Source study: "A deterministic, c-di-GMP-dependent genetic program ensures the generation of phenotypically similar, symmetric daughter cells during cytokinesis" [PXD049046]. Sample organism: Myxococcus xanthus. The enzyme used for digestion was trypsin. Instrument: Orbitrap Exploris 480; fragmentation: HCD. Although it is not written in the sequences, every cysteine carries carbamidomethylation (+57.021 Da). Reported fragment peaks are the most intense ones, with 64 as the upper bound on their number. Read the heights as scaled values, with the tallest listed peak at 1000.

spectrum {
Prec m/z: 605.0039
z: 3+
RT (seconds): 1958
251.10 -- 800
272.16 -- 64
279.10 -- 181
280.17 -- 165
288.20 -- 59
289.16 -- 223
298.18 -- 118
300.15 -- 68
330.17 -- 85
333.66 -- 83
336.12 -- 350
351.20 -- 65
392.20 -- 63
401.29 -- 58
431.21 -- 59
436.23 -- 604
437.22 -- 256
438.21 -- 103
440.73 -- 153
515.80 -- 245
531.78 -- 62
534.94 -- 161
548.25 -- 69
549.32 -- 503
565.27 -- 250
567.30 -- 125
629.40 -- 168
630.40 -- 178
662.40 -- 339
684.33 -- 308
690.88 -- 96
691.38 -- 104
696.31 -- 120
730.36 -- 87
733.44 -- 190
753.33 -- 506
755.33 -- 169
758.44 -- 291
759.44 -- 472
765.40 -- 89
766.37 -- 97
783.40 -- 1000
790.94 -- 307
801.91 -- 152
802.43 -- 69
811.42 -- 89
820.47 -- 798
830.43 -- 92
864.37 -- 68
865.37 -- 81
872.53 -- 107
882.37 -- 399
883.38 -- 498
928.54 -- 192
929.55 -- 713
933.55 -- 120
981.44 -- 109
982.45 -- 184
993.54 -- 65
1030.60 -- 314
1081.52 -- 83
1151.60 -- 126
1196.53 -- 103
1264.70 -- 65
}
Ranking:
1. KANDPTGVPISALIFGGR - firm
Modifications: none; Molecular formula: C81H133N23O24; Calculated mass: 1811.9894 Da; Intensity explained: 42%; Cleavages seen: 9 of 17; Source protein: Phosphoenolpyruvate carboxykinase [GTP] (pckG, A0AAE6KWQ7); Taxon: Myxococcus xanthus
Identified fragments:
- y3, 289.16
- y4, 436.23
- y5, 549.32
- y6, 662.40
- y7, 733.44
- y8, 820.47
- y9, 933.55
- y10, 1030.60
- y10++, 515.80
- b7, 684.33
- b8, 783.40
- b8++, 392.20
- b9++, 440.73
- b10, 993.54
- b12, 1151.60
- b13, 1264.70
- b7-H2O++, 333.66
- b8-NH3, 766.37
- b11-H2O++, 531.78
- b12-H2O++, 567.30
- ISA internal, 272.16
- PIS-H2O internal, 280.17
- PIS internal, 298.18